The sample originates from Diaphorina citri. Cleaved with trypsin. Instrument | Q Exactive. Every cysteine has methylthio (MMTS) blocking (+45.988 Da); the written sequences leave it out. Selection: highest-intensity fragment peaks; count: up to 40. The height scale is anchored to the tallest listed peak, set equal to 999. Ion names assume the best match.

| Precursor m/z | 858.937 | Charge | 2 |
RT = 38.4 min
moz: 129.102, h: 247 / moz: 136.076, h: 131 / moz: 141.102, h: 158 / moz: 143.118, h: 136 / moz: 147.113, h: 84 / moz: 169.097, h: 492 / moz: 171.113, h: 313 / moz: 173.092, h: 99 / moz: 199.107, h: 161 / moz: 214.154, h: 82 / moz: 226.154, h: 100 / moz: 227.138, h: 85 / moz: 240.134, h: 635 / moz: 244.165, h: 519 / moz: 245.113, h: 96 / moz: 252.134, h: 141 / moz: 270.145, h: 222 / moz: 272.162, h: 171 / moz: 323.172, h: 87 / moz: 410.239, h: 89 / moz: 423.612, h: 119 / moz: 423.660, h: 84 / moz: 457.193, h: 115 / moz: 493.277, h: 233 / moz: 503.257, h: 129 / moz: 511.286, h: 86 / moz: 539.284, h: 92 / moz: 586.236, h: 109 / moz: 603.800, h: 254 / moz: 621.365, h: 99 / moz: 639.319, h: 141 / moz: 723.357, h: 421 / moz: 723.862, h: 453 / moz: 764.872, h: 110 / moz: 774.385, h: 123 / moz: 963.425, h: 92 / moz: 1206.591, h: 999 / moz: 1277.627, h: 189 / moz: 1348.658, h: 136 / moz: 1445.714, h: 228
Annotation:
m/z 147.113: y1 +K
m/z 244.165: y2 +P
m/z 621.365: y5 +YTL
m/z 1206.591: y10
m/z 603.800: y10++
m/z 1277.627: y11 +A
m/z 639.319: y11++
m/z 1348.658: y12 +A
m/z 1445.714: y13 +P
m/z 723.357: y13++
m/z 171.113: b2 +VA
m/z 272.162: b3 +T
m/z 511.286: b6 +PAA
m/z 129.102: y1-H2O
m/z 226.154: y2-H2O
m/z 227.138: y2-NH3
m/z 764.872: y14-H2O++
m/z 493.277: b6-H2O
m/z 143.118: a2
m/z 141.102: PA-CO internal
m/z 169.097: PA internal
m/z 173.092: AT internal
m/z 199.107: TP internal
m/z 240.134: PAA internal
m/z 252.134: ATP-H2O internal
m/z 270.145: ATP internal
m/z 457.193: PTEE internal
m/z 586.236: PTEEE internal
m/z 136.076: immonium Y
m/z 723.862: y13++ iso1
Candidates: {"VATPAAPTEEEYTLPK": 0.99}
PTMs: none; Bond coverage: 8 of 15; Species: Diaphorina citri; Measured neutral mass: 1715.859 Da; Order not shown by the fragments: V1-A2, P7-E11, Y12-L14